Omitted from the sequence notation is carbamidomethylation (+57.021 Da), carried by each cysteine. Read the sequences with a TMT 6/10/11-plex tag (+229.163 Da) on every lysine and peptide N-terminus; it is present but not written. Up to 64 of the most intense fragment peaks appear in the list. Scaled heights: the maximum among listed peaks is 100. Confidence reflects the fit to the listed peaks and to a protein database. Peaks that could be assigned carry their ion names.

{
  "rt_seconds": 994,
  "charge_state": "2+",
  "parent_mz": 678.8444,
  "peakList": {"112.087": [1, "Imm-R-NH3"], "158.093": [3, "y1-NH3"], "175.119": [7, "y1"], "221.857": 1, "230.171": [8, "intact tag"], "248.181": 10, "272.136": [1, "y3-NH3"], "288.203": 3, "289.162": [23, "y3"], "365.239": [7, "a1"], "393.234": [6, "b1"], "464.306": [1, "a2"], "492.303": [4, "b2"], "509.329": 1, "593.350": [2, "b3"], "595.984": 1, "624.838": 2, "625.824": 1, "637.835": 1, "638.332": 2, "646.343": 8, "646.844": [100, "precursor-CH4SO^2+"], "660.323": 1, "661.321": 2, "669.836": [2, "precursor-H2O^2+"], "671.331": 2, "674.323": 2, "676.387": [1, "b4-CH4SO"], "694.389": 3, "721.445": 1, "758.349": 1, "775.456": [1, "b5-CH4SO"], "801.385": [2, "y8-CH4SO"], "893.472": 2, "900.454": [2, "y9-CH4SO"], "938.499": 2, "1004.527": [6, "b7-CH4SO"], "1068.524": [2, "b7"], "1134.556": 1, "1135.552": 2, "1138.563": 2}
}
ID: YVTM[Oxidation]VNDGGR, very high, 99%
Elemental formula: C54[13C]4H94N15[15N]O19S | Precursor error: +2.7 ppm | Intensity explained: 77% | Bonds covered: 5 of 9 | Precursor neutral mass: 1355.674 Da | Residues whose order the peaks leave open: M4-D7

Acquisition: The sample material stems from Oceanidesulfovibrio marinus. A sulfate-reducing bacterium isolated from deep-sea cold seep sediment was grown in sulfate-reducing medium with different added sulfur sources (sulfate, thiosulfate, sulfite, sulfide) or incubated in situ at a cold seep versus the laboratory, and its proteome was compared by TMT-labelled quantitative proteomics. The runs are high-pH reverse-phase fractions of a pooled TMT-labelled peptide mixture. Digested with trypsin. Mass spectrometer Q Exactive Plus, fragmentation HCD.